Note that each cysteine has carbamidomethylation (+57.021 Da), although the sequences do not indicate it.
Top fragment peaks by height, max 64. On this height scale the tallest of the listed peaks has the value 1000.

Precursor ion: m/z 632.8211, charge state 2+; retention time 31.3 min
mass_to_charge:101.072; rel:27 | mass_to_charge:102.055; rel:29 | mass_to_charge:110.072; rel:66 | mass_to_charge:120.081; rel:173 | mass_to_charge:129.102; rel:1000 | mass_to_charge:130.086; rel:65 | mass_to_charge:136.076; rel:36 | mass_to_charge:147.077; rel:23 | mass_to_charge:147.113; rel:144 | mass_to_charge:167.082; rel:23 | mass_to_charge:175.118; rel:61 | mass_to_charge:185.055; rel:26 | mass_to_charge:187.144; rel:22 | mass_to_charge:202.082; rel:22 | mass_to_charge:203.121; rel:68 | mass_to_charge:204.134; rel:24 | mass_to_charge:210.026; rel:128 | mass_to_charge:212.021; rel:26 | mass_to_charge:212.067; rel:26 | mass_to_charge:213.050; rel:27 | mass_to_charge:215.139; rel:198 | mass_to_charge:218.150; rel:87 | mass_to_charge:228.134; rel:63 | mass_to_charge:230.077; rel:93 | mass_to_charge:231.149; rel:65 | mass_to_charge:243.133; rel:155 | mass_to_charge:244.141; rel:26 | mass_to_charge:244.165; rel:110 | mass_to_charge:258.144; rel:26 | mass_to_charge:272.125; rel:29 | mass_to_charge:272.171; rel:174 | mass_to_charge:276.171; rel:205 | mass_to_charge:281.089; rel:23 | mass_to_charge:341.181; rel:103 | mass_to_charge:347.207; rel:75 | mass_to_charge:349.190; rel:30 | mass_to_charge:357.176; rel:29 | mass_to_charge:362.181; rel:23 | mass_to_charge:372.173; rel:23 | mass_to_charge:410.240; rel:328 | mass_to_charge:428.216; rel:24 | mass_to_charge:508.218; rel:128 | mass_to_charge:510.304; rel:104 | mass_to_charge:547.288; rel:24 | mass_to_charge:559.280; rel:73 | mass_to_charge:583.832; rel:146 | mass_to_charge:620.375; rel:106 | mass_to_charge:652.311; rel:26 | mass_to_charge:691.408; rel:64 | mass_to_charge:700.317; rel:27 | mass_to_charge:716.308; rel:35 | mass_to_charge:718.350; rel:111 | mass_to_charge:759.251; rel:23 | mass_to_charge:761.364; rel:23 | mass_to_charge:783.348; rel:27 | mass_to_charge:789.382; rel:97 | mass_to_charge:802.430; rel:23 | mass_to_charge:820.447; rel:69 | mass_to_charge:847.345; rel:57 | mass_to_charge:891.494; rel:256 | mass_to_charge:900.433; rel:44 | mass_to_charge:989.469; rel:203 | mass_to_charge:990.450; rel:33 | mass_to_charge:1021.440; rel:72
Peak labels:
- y1, 175.118
- a2, 187.144
- b2, 215.139
- y2, 276.171
- b8, 989.469
Best match: TLVKDMWDTR
Confidence: fairly high, 85%
Modifications: none | Chemical formula: C55H89N15O17S | Theoretical neutral mass: 1263.6282 Da | Backbone bonds with an ion: 3 of 9 | Observed mass: 1263.628 Da | Residues whose order the peaks leave open: T1-L2, V3-D8

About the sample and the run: Sample source (organism): Homo sapiens. Sample conditions: strain: U2OS; material: cells. Enzyme used for proteolysis: trypsin. Spectra were acquired on Q Exactive.